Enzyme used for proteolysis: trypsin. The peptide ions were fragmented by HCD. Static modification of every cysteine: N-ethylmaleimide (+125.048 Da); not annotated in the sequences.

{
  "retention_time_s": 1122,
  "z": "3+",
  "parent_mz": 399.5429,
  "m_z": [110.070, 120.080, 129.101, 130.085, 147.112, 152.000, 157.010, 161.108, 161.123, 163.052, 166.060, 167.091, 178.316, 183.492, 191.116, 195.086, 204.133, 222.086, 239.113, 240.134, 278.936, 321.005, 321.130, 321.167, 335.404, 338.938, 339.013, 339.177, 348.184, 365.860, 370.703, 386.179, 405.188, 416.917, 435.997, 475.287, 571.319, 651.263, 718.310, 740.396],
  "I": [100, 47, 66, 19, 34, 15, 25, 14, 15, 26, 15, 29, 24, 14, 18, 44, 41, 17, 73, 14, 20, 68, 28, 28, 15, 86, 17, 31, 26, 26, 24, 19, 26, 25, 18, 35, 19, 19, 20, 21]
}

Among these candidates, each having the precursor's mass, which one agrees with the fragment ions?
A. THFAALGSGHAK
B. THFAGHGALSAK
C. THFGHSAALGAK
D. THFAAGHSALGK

Selected: D, THFAAGHSALGK. The counts of b and y ions that match are 5 for A, 5 for B, 4 for C and 8 for D.

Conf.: 0.99
Interpreted peaks: immonium H 110.070; immonium F 120.080; y1-H2O+ 129.101; y1-NH3+ 130.085; y1+ 147.112; y2+ 204.133; b2+ 239.113; y11+++ 365.860; y8++ 370.703; b3+ 386.179; b8++ 405.188; y5+ 475.287; y8+ 740.396